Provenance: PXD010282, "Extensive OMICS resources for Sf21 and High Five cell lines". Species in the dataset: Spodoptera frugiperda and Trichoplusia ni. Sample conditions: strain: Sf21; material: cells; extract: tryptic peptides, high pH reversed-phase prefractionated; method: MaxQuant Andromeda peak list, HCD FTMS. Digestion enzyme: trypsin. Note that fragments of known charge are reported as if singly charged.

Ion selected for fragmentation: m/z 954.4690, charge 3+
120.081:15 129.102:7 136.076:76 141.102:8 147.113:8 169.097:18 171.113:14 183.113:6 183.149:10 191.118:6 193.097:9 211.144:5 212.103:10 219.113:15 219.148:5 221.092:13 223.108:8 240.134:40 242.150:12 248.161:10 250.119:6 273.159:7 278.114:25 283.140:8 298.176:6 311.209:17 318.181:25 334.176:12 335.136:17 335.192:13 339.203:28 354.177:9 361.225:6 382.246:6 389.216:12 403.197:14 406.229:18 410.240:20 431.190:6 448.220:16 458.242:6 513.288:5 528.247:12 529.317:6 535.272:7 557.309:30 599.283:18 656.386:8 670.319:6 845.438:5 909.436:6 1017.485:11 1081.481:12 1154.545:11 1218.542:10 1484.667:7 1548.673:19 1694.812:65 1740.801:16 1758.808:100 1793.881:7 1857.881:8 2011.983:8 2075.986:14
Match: IGYNPAAVAFVPISGWHGDNM[Oxidation]LEASTK
Estimated probability: 0.99
PTMs: oxidation on M21
Matched intensity: 90%
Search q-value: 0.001
Measured neutral mass: 2860.385 Da
Peak labels: 147.113 y1, 248.161 y2, 335.192 y3, 406.229 y4, 535.272 y5, 909.436 y8, 1081.481 y10, 1218.542 y11, 1548.673 y14, 1758.808 y16, 1857.881 y17, 2075.986 y19, 171.113 b2, 334.176 b3, 448.220 b4, 129.102 y1-H2O, 845.438 y8-CH4SO, 1017.485 y10-CH4SO, 1154.545 y11-CH4SO, 1484.667 y14-CH4SO, 1694.812 y16-CH4SO, 1740.801 y16-H2O, 1793.881 y17-CH4SO, 2011.983 y19-CH4SO, 431.190 b4-NH3, 528.247 b5-NH3, 599.283 b6-NH3, 670.319 b7-NH3, 141.102 internal PA-CO, 169.097 internal PA, 183.149 internal PI-CO, 191.118 internal AF-CO, 193.097 internal GY-CO, 211.144 internal PI, 212.103 internal NP, 219.113 internal AF, 221.092 internal GY, 240.134 internal PAA, 242.150 internal AAV, 250.119 internal YN-CO, 278.114 internal YN, 283.140 internal NPA, 298.176 internal PIS, 318.181 internal VAF, 335.136 internal GYN, 339.203 internal PAAV, 354.177 internal NPAA, 389.216 internal AVAF, 410.240 internal PAAVA, 557.309 internal PAAVAF, 120.081 imm. F, 136.076 imm. Y